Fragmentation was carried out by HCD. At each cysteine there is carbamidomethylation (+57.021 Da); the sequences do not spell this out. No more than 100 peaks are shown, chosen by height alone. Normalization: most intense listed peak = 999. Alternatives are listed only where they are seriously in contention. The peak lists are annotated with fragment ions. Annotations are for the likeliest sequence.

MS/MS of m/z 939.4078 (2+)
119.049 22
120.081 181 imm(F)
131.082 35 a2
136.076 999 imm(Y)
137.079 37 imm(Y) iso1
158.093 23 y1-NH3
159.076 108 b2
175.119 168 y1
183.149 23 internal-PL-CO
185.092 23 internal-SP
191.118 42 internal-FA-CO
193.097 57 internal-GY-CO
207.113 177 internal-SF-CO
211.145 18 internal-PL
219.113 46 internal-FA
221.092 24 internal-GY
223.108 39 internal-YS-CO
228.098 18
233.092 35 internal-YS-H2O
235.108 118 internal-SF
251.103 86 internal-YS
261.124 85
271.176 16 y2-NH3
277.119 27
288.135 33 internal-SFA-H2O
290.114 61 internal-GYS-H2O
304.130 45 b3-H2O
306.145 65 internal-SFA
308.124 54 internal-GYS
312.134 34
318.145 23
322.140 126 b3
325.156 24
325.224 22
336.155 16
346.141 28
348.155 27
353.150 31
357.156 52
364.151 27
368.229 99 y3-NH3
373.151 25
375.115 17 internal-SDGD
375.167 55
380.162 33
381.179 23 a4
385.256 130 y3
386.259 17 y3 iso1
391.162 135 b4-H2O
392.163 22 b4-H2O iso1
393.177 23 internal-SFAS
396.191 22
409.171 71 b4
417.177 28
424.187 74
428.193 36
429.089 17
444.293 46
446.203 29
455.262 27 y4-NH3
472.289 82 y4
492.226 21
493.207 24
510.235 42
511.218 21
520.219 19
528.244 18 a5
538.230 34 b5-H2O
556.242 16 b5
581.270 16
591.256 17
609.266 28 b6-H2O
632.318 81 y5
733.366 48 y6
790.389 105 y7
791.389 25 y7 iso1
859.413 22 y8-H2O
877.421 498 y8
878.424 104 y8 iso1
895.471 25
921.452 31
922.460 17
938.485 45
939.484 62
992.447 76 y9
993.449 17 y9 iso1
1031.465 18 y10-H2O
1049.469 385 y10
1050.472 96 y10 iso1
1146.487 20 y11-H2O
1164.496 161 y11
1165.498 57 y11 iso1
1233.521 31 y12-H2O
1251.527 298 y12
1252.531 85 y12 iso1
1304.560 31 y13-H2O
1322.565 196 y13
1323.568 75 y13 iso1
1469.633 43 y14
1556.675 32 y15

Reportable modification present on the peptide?
The answer is no.

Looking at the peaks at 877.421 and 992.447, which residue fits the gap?
A gap of 115.026 fits aspartate (D), residue mass 115.027.

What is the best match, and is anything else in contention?
1. TGYSFASDGDSGTCSPLR [0.99]

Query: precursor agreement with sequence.
Calculated m/z 939.4022 implies an error of +6.0 ppm.

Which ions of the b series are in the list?
b2, b3, b4 and b5.

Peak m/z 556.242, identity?
m/z 556.242 is labelled b5, which refers to the first 5 residues (TGYSF), charge 1+.

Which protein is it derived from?
Alpha-adducin (ADD1, P35611), residues 417 to 434.